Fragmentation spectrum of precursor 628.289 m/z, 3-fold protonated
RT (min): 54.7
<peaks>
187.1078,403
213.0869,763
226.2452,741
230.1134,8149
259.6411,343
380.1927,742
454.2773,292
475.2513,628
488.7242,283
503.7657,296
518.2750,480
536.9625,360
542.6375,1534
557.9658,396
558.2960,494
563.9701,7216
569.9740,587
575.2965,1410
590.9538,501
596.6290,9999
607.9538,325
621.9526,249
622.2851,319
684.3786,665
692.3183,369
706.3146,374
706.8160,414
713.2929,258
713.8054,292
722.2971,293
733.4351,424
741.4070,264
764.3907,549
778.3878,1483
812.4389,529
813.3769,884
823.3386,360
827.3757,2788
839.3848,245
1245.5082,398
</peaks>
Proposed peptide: IEHMDAGS(+79.97)PARPTPIPN
Confidence: 0.85
Competing matches: IEHMDAGSPARPT(+79.97)PIPN, probability 0.05
Modified residues: phosphorylation on S8
Chemical formula: C77H124N23O28PS
Calculated mass: 1881.8444 Da
Intensity explained: 32%
Measured neutral mass: 1881.845 Da
Fragment ions, taking the likeliest candidate: {"230.1134": "y2", "827.3757": "b15^2", "778.3878": "b15-H3PO4^2", "213.0869": "y2-NH3", "380.1927": "b3", "1245.5082": "b11", "823.3386": "b8-H3PO4", "622.2851": "prec-H2O^3"}

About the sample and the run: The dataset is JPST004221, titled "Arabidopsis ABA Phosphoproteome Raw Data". The sample was sourced from Arabidopsis thaliana. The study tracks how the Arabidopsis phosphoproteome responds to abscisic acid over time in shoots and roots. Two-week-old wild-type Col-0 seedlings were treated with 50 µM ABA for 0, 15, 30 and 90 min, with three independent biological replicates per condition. The sample: strain: Col-0; genotype: wild type; material: root; treatment: abscisic acid (ABA); dose: 50 µM; time: 0 min; extract: phosphopeptide enrichment (HAMMOC). enzyme=trypsin. Acquisition details: instrument Q Exactive, fragmentation HCD.